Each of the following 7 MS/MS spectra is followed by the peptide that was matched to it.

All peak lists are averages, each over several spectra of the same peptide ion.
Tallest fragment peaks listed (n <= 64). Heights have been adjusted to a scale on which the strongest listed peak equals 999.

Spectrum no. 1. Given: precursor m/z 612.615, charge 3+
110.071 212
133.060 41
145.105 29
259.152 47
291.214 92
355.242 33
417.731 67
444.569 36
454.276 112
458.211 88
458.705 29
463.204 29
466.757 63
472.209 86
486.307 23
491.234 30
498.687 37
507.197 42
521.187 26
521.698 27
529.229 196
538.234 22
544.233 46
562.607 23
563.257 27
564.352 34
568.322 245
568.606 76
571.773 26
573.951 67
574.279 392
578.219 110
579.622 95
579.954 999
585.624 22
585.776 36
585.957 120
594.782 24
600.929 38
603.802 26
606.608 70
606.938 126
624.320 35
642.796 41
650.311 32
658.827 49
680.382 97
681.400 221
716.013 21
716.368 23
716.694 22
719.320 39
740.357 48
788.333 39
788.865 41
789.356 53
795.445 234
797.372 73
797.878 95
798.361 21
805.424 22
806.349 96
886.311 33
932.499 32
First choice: [iTRAQ4plex]-NYS[Phospho]NNSHNINYK[iTRAQ4plex] [highly likely, 95%]
Chemical formula: C70[13C]6H115N22[15N]2O27P
Residues the ladder does not order: Y2-S3, N4-S6
Ions assigned: {"precursor-H3PO4(3+)": 579.954, "y3": 568.322, "y5": 795.445, "y4": 681.400, "imm(H)": 110.071, "b8-H3PO4(2+)": 529.229, "precursor-NH3(3+)": 606.938, "y2": 454.276, "b8(2+)": 578.219, "b6-H3PO4": 806.349, "y1": 291.214, "b7-H3PO4(2+)": 472.209, "precursor-H2O(3+)": 606.608, "y6(2+)": 466.757, "y11(2+)": 789.356, "y10-H3PO4(2+)": 658.827, "y11-H3PO4(2+)": 740.357, "b1": 259.152, "b10-H3PO4(2+)": 642.796, "b5-H3PO4": 719.320, "b9-H3PO4(2+)": 585.776, "y9(2+)": 624.320, "b6-H2O": 886.311, "y6": 932.499, "b3-H3PO4": 491.234}

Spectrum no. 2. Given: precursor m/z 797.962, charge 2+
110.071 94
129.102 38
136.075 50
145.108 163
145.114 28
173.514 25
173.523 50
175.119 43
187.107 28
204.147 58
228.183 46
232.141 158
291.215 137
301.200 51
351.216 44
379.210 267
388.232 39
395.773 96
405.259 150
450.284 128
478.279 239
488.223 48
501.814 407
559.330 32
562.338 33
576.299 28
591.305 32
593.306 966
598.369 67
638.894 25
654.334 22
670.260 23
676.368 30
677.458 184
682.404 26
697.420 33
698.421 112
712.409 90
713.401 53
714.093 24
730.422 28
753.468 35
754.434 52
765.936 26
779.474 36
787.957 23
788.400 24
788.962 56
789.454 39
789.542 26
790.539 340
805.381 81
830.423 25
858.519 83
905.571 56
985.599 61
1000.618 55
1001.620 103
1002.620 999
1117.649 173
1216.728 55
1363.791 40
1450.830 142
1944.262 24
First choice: [iTRAQ4plex]-SFVDPDIK[iTRAQ4plex]NK[iTRAQ4plex] [almost certain, 99%]
Chemical formula: C64[13C]9H119N16[15N]3O20
Protein match: Adenosine deaminase (ADA, Q8IJA9)
Protein positions: 352-361
Residues the ladder does not order: none
Ions assigned: {"y6": 1002.620, "b4": 593.306, "y6(2+)": 501.814, "y4": 790.539, "b2": 379.210, "b3": 478.279, "y3": 677.458, "y7": 1117.649, "cleaved tag": 145.108, "b1": 232.141, "y2": 405.259, "y1": 291.215, "a3": 450.284, "internal PDIK[iTRAQ4plex]N": 712.409, "b6": 805.381, "internal PDIK[iTRAQ4plex]": 598.369, "y6-NH3": 985.599, "a1": 204.147, "y5": 905.571, "precursor-H2O(2+)": 788.962, "y8": 1216.728, "internal PDIK[iTRAQ4plex]N isotope": 713.401, "a2": 351.216, "y9": 1363.791, "precursor-NH3(2+)": 789.454, "y2-NH3": 388.232, "y7(2+)": 559.330, "y9(2+)": 682.404}

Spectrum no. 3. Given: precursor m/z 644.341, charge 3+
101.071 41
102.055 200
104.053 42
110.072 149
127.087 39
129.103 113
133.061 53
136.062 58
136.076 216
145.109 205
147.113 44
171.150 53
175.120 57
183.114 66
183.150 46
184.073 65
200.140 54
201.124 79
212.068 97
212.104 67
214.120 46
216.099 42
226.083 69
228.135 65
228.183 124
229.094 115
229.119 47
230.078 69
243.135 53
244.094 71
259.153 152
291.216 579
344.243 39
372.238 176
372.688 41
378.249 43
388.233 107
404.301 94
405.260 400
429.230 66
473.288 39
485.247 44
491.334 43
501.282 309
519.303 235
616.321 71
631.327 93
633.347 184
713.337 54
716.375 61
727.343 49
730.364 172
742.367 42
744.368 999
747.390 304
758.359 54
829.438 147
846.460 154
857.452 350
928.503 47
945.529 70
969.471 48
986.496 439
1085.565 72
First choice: [iTRAQ4plex]-NIEENIEVVNNNNK[iTRAQ4plex] [almost certain, 99%]
Chemical formula: C75[13C]6H135N23[15N]2O29
Residues the ladder does not order: E4-N5
Ions assigned: {"b5": 744.368, "y1": 291.216, "b7": 986.496, "y2": 405.260, "b6": 857.452, "b3": 501.282, "y5": 747.390, "y3": 519.303, "cleaved tag": 145.109, "imm(E)": 102.055, "y4": 633.347, "b2": 372.238, "y5-NH3": 730.364, "y6": 846.460, "b1": 259.153, "y6-NH3": 829.438, "internal NN": 229.094, "y2-NH3": 388.233, "internal EV-CO": 201.124, "b8": 1085.565, "internal EN": 244.094, "y4-NH3": 616.321, "y7": 945.529, "internal EN-H2O": 226.083, "internal NI": 228.135, "a5": 716.375, "internal NI-CO": 200.140, "internal IE": 243.135, "b5-NH3": 727.343, "b7-NH3": 969.471, "y7-NH3": 928.503, "internal EV": 229.119, "internal VN": 214.120, "internal EN-CO": 216.099, "a2": 344.243, "a3": 473.288}

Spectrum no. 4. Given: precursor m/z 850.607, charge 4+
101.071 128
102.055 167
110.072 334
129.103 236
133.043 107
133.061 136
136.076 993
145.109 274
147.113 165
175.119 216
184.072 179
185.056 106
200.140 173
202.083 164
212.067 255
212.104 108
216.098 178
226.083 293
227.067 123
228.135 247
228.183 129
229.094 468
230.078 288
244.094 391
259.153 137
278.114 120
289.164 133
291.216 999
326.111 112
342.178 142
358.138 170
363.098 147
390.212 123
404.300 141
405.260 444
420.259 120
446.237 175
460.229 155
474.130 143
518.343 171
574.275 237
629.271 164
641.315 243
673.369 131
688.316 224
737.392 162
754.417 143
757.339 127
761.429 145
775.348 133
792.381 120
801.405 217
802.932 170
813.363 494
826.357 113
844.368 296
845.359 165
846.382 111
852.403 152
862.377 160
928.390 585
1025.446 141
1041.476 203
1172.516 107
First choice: [iTRAQ4plex]-SNNNNSSYNENENIQSC[Carbamidomethyl]DMLNGDNHTNR [highly likely, 90%]
Chemical formula: C128[13C]3H203N46[15N]O56S2
Residues the ladder does not order: S1-N3, N9-N21, G22-D23, N24-H25
Ions assigned: {"imm(Y)": 136.076, "y7": 813.363, "imm(H)": 110.072, "b7-H2O": 844.368, "cleaved tag": 145.109, "y5": 641.315, "b4": 574.275, "b5": 688.316, "y1": 175.119, "internal NEN": 358.138, "imm(E)": 102.055, "b7-NH3": 845.359, "b7": 862.377, "b3": 460.229, "internal SC[Carbamidomethyl]D": 363.098, "b8": 1025.446, "b6": 775.348, "y2": 289.164, "imm(Q)": 101.071, "b6-H2O": 757.339, "y3": 390.212, "imm(C(cam))": 133.043}

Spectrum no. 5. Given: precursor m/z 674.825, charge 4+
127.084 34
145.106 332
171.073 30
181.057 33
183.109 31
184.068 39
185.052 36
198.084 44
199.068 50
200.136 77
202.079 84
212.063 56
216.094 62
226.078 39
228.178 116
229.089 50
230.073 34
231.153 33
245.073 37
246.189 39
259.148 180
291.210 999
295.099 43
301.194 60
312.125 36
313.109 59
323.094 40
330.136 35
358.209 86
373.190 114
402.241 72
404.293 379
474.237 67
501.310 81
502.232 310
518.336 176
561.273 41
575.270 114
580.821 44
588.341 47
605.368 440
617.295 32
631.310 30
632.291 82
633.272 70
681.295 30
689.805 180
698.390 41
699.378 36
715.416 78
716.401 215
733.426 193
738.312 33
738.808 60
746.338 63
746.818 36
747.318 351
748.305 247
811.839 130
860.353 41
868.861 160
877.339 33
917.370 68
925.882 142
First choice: [iTRAQ4plex]-NNEMDEK[iTRAQ4plex]NDDENNIQSNLK[iTRAQ4plex] [almost certain, 99%]
Chemical formula: C100[13C]9H178N31[15N]3O43S
Residues the ladder does not order: none
Ions assigned: {"y1": 291.210, "y4": 605.368, "y2": 404.293, "b10(2+)": 747.318, "cleaved tag": 145.106, "b3": 502.232, "b5": 748.305, "y5-NH3": 716.401, "y5": 733.426, "b9(2+)": 689.805, "b1": 259.148, "y3": 518.336, "b12(2+)": 868.861, "b13(2+)": 925.882, "b11(2+)": 811.839, "b2": 373.190, "b7(2+)": 575.270, "y5-H2O(2+)": 358.209, "internal SN": 202.079, "b8(2+)": 632.291, "y3-NH3": 501.310, "y5-H2O": 715.416, "internal EK[iTRAQ4plex]": 402.241, "b4": 633.272, "b13-NH3(2+)": 917.370, "a3": 474.237, "internal QS": 216.094, "b10-NH3(2+)": 738.808, "internal NN": 229.089, "y4-NH3": 588.341, "internal QS-H2O": 198.084, "b12-NH3(2+)": 860.353, "internal SN-H2O": 184.068, "internal DE": 245.073, "internal QSN-H2O": 312.125, "internal QSN": 330.136, "internal ND": 230.073, "a1": 231.153, "b6": 877.339, "b10-H2O(2+)": 738.312, "internal K[iTRAQ4plex]NDD": 617.295, "internal DEK[iTRAQ4plex]N": 631.310, "b9-NH3(2+)": 681.295}

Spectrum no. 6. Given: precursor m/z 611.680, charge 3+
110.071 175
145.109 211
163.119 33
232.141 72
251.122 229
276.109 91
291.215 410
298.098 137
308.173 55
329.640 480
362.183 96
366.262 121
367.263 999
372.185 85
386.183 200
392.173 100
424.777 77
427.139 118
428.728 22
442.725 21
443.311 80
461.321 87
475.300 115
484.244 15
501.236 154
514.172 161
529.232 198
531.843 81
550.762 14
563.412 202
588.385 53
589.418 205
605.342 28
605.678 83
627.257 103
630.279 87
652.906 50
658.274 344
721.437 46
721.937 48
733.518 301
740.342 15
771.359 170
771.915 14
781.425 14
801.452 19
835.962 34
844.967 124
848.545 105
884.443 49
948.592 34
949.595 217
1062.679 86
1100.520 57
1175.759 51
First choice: [iTRAQ4plex]-SC[Carbamidomethyl]HELITDGLK[iTRAQ4plex]K[iTRAQ4plex] [almost certain, 99%]
Chemical formula: C71[13C]9H137N20[15N]3O23S
Protein match: Large ribosomal subunit protein P2 (MAL3P3.19, O00806)
Protein positions: 52-63
Residues the ladder does not order: G9-L10
Ions assigned: {"y4(2+)": 367.263, "b4(2+)": 329.640, "y1": 291.215, "b4": 658.274, "y4": 733.518, "y6": 949.595, "cleaved tag": 145.109, "y2": 563.412, "b5(2+)": 386.183, "b3": 529.232, "imm(H)": 110.071, "b5": 771.359, "a3": 501.236, "internal C[Carbamidomethyl]H": 298.098, "internal C[Carbamidomethyl]HE": 427.139, "y6(2+)": 475.300, "y5": 848.545, "b2": 392.173, "a4": 630.279, "y7": 1062.679, "precursor-H2O(3+)": 605.678, "y7(2+)": 531.843, "internal GLK[iTRAQ4plex]": 443.311, "y5(2+)": 424.777, "b1": 232.141, "b8": 1100.520, "y8(2+)": 588.385, "y8": 1175.759, "y9(2+)": 652.906, "b6": 884.443, "y10(2+) isotope": 721.937, "y10(2+)": 721.437, "b6(2+)": 442.725, "y11(2+)": 801.452, "b7-H2O(2+)": 484.244, "b11(2+)": 771.915, "b8(2+)": 550.762}

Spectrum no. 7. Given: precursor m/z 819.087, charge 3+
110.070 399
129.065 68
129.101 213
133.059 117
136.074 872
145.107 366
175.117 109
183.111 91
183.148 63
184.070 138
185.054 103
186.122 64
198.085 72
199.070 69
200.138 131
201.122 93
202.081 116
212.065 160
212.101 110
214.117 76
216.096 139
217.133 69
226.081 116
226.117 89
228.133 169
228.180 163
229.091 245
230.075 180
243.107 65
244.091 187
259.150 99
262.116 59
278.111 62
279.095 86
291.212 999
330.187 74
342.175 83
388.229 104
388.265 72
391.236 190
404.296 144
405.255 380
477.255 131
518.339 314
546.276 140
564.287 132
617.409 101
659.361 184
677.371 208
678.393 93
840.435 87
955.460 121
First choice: [iTRAQ4plex]-NAFSLYDQANVNDNQVLNK[iTRAQ4plex] [almost certain, 99%]
Chemical formula: C101[13C]6H167N29[15N]2O35
Residues the ladder does not order: Q8-Q15
Ions assigned: {"y1": 291.212, "imm(Y)": 136.074, "y2": 405.255, "cleaved tag": 145.107, "y3": 518.339, "b5": 677.371, "internal DQ": 244.091, "b5-H2O": 659.361, "internal ND": 230.075, "internal QV": 228.133, "b4-H2O": 546.276, "internal DQ-CO": 216.096, "b4": 564.287, "internal QV-CO": 200.138, "b3": 477.255, "b7": 955.460, "internal ND-CO": 202.081, "y2-NH3": 388.229, "y4": 617.409, "b1": 259.150, "internal SL": 201.122, "internal SL-H2O": 183.111, "b6": 840.435, "internal YD": 279.095, "internal NQV": 342.175, "internal NV": 214.117, "b2": 330.187, "internal NQ": 243.107, "internal NV-CO": 186.122}

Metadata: The sample material stems from Plasmodium falciparum. The method of fragmentation was HCD.